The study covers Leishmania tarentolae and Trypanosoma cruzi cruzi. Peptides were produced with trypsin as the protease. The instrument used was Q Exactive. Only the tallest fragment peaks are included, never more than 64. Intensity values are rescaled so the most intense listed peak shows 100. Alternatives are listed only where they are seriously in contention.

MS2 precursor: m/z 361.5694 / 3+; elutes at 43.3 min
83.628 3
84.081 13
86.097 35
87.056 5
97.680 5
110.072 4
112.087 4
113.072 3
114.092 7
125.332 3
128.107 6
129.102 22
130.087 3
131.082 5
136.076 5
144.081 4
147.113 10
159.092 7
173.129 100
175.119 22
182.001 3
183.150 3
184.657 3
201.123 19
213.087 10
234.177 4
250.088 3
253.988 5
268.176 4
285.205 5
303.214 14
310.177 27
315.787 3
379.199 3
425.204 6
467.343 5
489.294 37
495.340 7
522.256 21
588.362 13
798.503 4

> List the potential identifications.
RKPLVWKR (prob. 0.99)

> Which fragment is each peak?
84.081 immonium K-NH3, 86.097 immonium L/I, 112.087 immonium R-NH3, 159.092 immonium W, 175.119 y(1), 268.176 b(2)-NH3, 285.205 b(2), 303.214 y(2), 467.343 a(4), 489.294 y(3), 495.340 b(4), 588.362 y(4), 798.503 y(6)

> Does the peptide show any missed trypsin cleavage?
Missed after R1 and K7; count 2.

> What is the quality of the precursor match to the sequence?
The calculated m/z comes out at 361.5697, for an error of -0.8 ppm.

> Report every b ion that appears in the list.
b2 and b4.